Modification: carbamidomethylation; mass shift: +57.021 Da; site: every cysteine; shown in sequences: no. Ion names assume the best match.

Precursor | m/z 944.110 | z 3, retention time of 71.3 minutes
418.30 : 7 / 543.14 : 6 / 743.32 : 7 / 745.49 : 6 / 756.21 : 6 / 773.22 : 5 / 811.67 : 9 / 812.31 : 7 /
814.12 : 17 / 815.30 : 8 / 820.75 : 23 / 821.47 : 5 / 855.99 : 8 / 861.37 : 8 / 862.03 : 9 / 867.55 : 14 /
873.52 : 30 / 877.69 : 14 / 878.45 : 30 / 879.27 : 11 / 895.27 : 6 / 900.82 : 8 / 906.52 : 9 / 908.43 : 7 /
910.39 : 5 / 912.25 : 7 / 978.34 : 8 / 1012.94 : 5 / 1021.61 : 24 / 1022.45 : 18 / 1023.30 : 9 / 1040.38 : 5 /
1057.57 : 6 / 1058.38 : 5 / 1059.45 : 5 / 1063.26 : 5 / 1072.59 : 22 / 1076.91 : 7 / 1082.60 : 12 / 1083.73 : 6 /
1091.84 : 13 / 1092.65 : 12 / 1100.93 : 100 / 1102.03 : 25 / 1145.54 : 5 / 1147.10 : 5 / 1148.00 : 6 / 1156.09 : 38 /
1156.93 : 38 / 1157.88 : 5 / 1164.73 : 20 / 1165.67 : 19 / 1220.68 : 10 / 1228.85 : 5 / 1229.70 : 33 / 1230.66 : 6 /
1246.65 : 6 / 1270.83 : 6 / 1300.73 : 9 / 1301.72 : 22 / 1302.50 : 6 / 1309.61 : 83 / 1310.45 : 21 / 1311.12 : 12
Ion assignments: y4 = 543.14, y6 +TV = 743.32, y9 +QDA = 1057.57, y14 2+ = 820.75, y17 2+ +TVD = 978.34, y18 2+ +S = 1021.61, y20 2+ +GT = 1100.93, y21 2+ +Q = 1164.73
Peptide: NVCEQGTSTVDQNFGK[Label:13C(6)15N(2)]QDATVQTER[Label:13C(6)15N(4)], confident, 99%
Molecular formula: C101[13C]12H182N30[15N]6O46S; Monoisotopic mass: 2829.2954 Da; Taxon: Homo sapiens; Measured neutral mass: 2829.308 Da; Stretches of unproven order: N1-E4, G6-T7, T9-D11, Q12-K16, Q17-A19, T20-V21, Q22-R25

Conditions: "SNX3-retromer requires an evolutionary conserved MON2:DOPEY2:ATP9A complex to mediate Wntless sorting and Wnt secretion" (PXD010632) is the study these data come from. The specimen is from Homo sapiens. Recorded for this sample: strain: RPE-1; material: cell lysate; extract: GFP nanotrap immunoprecipitation; silac channels: GFP (light), GFP-SNX3 (medium), GFP-SNX12 (heavy). Enzyme used for proteolysis: trypsin. Instrument: LTQ Orbitrap Velos (fragmentation by CID). MS2 resolution: low (0.5 m/z tolerance).